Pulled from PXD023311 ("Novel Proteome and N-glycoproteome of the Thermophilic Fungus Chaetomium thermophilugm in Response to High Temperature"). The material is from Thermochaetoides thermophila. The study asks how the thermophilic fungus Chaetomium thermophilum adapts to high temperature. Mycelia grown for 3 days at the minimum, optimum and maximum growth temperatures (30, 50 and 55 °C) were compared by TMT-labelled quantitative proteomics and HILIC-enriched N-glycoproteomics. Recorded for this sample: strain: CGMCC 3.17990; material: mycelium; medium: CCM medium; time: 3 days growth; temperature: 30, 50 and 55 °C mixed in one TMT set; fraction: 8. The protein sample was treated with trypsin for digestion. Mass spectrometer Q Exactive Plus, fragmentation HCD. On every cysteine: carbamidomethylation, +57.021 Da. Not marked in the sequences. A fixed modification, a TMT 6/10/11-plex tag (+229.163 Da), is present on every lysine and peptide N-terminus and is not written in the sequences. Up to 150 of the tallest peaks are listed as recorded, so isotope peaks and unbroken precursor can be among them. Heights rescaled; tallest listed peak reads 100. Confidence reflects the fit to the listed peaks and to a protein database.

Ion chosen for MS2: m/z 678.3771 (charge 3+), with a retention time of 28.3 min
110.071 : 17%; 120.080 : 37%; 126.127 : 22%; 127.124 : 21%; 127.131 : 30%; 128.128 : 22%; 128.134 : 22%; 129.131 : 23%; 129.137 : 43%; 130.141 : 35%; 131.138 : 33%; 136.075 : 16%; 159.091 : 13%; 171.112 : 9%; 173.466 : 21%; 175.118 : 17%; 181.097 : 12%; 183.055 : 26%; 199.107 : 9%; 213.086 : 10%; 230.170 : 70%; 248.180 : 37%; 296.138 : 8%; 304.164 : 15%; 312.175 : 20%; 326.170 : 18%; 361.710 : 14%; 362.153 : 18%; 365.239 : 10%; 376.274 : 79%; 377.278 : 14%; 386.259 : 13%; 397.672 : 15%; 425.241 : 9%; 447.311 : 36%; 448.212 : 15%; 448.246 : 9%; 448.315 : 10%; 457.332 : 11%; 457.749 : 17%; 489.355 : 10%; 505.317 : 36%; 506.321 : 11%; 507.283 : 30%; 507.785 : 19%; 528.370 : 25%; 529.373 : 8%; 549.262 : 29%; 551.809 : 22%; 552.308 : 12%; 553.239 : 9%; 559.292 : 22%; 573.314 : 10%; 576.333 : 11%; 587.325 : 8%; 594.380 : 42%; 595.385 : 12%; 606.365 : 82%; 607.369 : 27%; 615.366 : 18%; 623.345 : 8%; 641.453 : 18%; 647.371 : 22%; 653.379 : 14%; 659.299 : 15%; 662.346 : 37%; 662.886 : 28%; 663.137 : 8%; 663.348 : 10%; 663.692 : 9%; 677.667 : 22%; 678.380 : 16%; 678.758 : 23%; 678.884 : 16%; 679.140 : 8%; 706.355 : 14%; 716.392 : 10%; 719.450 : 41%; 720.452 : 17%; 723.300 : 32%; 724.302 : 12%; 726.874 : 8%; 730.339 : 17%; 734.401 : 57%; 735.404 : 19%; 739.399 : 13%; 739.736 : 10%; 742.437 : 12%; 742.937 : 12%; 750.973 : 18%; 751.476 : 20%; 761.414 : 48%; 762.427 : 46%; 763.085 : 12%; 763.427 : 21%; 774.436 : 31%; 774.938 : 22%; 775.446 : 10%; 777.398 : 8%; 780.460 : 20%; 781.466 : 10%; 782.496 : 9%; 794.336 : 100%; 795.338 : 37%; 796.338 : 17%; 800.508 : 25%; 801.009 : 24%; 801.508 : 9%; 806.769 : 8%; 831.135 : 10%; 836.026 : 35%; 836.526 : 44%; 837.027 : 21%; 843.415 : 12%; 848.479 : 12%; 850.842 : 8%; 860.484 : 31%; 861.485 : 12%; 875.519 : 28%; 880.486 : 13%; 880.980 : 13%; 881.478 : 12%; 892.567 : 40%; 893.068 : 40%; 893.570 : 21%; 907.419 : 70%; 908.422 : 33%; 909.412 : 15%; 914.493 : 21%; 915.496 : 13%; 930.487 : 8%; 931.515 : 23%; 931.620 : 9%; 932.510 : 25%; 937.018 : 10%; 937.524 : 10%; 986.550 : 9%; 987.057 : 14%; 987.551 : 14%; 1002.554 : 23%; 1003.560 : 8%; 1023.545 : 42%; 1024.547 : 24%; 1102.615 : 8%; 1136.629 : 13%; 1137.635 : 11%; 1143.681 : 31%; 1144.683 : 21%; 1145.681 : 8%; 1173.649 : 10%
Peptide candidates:
#1 AFQASPTVAAVVLTGSER (0.99)
Modified residues: only the fixed ones
Monoisotopic mass: 2032.1156 Da
Explained intensity: 27%
Source protein: Probable enoyl-CoA hydratase, mitochondrial (CTHT_0070770, G0SFG9)
Organism: Chaetomium thermophilum
Neutral mass: 2032.109 Da
Stretches of unproven order: A1-Q3, P6-T7, G15-S16
Peak annotations:
mz,ion
230.170,intact tag
734.401,b5
761.414,y7
129.137,reporter
662.346,y6
120.080,imm. F
130.141,reporter
131.138,reporter
860.484,y8
127.131,reporter
549.262,y5
932.510,b7
1002.554,y10
931.515,y9
129.131,reporter
128.128,reporter
126.127,reporter
647.371,b4
128.134,reporter
914.493,b7-H2O
127.124,reporter
735.404,b5 isotope
457.749,y9-NH3^2+
175.118,y1
678.380,precursor^3+
448.212,y4
304.164,y2
915.496,b7-H2O isotope
861.485,y8 isotope
576.333,b3
1173.649,b10
663.348,y6 isotope
716.392,b5-H2O
1003.560,y10 isotope
1102.615,b9